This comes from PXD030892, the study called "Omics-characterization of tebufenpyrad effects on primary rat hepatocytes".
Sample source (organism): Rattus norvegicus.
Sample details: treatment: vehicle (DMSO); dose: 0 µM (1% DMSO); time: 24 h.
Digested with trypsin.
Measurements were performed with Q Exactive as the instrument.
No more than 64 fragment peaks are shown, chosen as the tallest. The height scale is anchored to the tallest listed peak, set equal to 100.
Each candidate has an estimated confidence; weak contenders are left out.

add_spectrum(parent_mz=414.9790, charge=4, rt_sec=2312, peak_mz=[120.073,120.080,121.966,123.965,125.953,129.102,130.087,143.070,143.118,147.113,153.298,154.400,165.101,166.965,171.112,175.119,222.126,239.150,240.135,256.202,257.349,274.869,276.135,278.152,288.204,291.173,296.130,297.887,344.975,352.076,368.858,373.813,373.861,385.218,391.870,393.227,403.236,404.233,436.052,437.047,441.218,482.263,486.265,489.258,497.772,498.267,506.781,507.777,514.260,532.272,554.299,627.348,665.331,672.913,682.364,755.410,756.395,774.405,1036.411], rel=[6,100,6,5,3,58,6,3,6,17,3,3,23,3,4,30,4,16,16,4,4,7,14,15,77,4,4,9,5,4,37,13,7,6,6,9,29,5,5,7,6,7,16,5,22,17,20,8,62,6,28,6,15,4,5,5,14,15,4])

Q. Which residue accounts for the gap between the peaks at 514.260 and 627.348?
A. Delta = 113.088; match: leucine or isoleucine (L/I) (residue mass 113.084).

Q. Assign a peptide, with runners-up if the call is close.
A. VREEIQKELEDLR (prob. 0.99)

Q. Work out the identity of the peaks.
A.
ion	m/z
b2-NH3 2+	120.080
y1	175.119
b2-NH3	239.150
y2	288.204
b3	385.218
y3	403.236
a4	486.265
b8-H2O 2+	497.772
b8-NH3 2+	498.267
b8 2+	506.781
b4	514.260
y4	532.272
b5	627.348
b6	755.410
y6-H2O	756.395
y6	774.405

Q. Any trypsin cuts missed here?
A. Missed cleavages: 2; C-terminal to R2 and K7.